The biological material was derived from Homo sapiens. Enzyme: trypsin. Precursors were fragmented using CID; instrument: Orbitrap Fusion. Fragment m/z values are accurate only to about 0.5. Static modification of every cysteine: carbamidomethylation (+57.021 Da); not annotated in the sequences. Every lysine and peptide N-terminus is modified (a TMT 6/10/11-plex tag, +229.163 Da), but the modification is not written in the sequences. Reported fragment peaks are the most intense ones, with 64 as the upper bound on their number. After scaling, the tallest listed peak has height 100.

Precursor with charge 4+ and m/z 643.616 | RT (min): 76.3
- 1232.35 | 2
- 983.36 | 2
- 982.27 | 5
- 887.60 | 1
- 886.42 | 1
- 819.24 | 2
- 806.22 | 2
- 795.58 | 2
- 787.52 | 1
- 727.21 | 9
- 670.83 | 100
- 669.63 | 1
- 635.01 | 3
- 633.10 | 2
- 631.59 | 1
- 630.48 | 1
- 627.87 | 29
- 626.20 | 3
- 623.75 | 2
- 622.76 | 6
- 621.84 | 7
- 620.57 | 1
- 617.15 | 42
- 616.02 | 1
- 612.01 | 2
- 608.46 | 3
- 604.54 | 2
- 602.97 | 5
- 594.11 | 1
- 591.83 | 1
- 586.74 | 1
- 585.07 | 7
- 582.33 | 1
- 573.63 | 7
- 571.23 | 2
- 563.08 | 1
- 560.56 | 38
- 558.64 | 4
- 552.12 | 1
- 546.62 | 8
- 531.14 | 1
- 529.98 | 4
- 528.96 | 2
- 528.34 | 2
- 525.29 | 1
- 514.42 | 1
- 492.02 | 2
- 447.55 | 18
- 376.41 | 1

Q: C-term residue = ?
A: Lysine (K)

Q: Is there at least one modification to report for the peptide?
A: Affirmative: oxidation on M1.

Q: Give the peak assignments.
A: y5++ 529.98 | y6++ 573.63 | y8++ 670.83 | y8+++ 447.55 | y9++ 727.21 | b6++ 492.02 | b7++ 560.56 | b8++ 617.15

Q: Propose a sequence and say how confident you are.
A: M(ox)LNTNYHLPPSPKPMK 0.99

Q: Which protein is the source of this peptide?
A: ATP synthase F(0) complex subunit 8 (MT-ATP8, P03928), residues 28 to 43.

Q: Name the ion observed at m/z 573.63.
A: m/z: 573.63 | Ion: y6++ | Description: the last 6 residues (SPKPMK), charge 2+